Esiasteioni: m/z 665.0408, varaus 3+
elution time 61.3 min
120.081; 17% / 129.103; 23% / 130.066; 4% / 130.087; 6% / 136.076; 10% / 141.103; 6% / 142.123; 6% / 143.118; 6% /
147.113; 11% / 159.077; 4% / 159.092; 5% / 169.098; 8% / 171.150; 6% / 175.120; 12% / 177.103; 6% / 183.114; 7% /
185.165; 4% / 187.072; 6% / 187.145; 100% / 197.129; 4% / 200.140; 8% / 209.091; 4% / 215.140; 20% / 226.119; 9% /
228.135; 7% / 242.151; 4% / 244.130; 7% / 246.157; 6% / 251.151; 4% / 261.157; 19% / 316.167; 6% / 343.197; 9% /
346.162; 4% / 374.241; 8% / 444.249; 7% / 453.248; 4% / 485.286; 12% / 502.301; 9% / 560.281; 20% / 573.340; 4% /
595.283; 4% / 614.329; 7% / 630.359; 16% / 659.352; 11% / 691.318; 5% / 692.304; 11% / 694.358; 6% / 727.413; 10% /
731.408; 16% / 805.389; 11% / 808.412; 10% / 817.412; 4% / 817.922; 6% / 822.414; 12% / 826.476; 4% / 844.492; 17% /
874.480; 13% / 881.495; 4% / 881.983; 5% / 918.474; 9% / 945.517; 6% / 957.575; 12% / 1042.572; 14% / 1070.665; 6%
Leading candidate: TIQVE(me)NSHLILTGAGALNK
Confidence in the match: 80%
Lower-ranked matches: none found
Peak assignments: y1 +K = 147.113; y2 +N = 261.157; y3 +L = 374.241; y5 +GA = 502.301; y6 +A = 573.340; y7 +G = 630.359; y8 +T = 731.408; y9 +L = 844.492; y10 +I = 957.575; y11 +L = 1070.665; b2 +TI = 215.140; b3 +Q = 343.197; y1-H2O = 129.103; y1-NH3 = 130.087; y2-NH3 = 244.130; y9-H2O = 826.476; b2-H2O = 197.129; a2 = 187.145; internal TG = 159.077; internal QV-CO = 200.140; internal QV = 228.135; internal IQ = 242.151; internal HL = 251.151

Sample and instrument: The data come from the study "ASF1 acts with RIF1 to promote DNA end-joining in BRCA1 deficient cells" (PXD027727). The sample derives from Homo sapiens. Sample conditions: strain: HEK293T; material: cells; genotype: SFB tag knock-in at endogenous RIF1 N-terminus; treatment: bait: SFB-RIF1; extract: soluble fraction, tandem affinity purification. Enzymatic digestion was performed using trypsin. Acquisition: HCD on Q Exactive HF.